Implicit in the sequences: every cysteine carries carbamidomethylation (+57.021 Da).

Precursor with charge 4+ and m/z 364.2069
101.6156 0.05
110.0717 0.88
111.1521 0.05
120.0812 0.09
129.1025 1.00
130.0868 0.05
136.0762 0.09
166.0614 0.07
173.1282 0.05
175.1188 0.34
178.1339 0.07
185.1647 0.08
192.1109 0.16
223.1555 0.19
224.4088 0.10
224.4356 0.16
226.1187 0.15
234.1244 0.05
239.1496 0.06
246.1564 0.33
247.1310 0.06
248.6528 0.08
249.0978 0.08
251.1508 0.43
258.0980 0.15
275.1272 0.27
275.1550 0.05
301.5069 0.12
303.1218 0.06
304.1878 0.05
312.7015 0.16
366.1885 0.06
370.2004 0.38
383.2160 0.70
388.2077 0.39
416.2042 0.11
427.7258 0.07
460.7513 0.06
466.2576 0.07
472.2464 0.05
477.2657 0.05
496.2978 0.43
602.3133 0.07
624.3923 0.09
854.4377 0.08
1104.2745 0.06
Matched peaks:
* 175.1188 = y1+
* 246.1564 = y2+
* 383.2160 = y3+
* 192.1109 = y3++
* 496.2978 = y4+
* 248.6528 = y4++
* 624.3923 = y5+
* 312.7015 = y5++
* 854.4377 = y7+
* 427.7258 = y7++
* 477.2657 = y8++
* 251.1508 = b2+
* 388.2077 = b3+
* 366.1885 = y3-NH3+
* 304.1878 = y5-NH3++
* 370.2004 = b3-H2O+
* 223.1555 = a2+
* 247.1310 = internal-HH-CO
* 275.1272 = internal-HH
* 110.0717 = Imm-H
Proposed sequence: LHHLVDDKLHAR (99%)
Calculated monoisotopic mass: 1452.7950 Da
Mass error: +2.4 ppm
Explained intensity: 63%
Backbone bonds with an ion: 9 of 11
Protein: DNA-directed RNA polymerase subunit beta (rpoB, A0ABY6IC83)
Taxon: Streptomyces peucetius
Precursor neutral mass: 1452.798 Da
Order taken from the database: L1-H2

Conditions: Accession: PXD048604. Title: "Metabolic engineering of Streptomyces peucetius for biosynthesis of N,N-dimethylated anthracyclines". The sample under study is from Streptomyces peucetius subsp. caesius. The protease here was trypsin. How were the spectra acquired? On Q Exactive HF, using HCD.